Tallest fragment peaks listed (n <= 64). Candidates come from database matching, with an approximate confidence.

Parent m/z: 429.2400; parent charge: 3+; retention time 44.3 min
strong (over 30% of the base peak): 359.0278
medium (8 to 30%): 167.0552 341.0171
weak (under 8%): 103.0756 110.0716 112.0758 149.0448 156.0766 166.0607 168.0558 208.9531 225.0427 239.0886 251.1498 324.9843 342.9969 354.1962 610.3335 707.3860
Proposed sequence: NTIIHPPPIFH (75%)
Neutral mass: 1284.698 Da
Matched peaks: y1 = 156.0766; y5 = 610.3335; y6 = 707.3860; y6²⁺ = 354.1962; imm(H) = 110.0716

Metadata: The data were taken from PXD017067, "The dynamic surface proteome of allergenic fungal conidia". Proteins were cut into peptides with trypsin. Spectra from Q Exactive.